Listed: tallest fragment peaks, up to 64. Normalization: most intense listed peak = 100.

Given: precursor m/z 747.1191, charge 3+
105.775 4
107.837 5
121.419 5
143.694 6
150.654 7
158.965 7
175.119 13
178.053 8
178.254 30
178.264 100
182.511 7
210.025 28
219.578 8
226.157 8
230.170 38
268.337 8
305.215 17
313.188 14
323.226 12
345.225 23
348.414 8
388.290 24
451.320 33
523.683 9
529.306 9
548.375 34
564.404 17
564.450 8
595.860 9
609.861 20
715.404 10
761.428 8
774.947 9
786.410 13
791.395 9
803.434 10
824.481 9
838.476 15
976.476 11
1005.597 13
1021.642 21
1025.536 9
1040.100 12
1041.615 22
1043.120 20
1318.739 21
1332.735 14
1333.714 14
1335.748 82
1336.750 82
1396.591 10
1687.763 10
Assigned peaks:
451.320: y1
1021.642: y6
609.861: b5++
564.404: y2
305.215: whole tag
838.476: b9++
786.410: b4
715.404: b7++
529.306: b2
Putative IDs:
* (tmtpro)-SHQEK(tmtpro)PNFVIK(tmtpro) - good
Precursor error: +2.2 ppm
Explained intensity: 16%
Bond coverage: 6 of 10
Organism: Mus musculus
Residues whose order the peaks leave open: S1-H2, Q3-E4, P6-N7, F8-V9

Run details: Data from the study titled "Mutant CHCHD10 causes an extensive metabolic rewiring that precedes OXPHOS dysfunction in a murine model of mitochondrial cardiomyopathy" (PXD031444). The sample comes from Mus musculus. Conditions of this sample: material: heart. Cleavage enzyme: trypsin. Mass spectrometer: Orbitrap Fusion Lumos. Fragmentation method: HCD.